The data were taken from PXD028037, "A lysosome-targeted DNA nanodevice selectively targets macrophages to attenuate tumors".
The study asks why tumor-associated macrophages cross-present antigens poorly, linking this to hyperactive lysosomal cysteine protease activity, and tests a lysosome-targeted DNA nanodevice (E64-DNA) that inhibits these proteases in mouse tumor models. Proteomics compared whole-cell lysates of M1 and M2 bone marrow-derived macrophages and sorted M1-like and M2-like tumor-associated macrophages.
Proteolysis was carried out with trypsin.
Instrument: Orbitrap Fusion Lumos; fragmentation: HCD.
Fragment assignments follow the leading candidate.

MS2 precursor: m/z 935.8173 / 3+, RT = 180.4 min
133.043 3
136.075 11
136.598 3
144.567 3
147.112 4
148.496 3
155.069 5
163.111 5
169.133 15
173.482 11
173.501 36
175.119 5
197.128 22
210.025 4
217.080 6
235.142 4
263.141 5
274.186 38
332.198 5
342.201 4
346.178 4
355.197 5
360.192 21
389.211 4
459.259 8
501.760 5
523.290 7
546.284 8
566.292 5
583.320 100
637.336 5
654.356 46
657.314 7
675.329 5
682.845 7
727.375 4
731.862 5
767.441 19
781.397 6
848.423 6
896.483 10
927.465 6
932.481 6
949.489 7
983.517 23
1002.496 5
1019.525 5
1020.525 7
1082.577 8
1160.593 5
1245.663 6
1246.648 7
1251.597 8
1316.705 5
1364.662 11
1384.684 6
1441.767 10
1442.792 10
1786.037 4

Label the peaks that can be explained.
133.04 → imm(C(cam))
136.08 → imm(Y)
169.13 → int(PV-CO)
175.12 → y1
197.13 → int(PV)
217.08 → int(SE)
274.19 → y2
346.18 → b3
360.19 → int(PVY)
389.21 → y3
459.26 → int(PVYV)
566.29 → y5-NH3
583.32 → y5
637.34 → y6-NH3
654.36 → y6
767.44 → y7
848.42 → b9
896.48 → y8
949.49 → b10
983.52 → y9
1002.50 → b11-H2O
1020.53 → b11
1082.58 → y10
1245.66 → y11
1251.60 → b13
1364.66 → b14
1441.77 → y13

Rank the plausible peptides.
MLTGFAGGLTAAC(cam)IPVYVSEIAPPDVR (near certain)

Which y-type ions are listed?
y1, y2, y3, y5, y6, y7, y8, y9, y10, y11 and y13.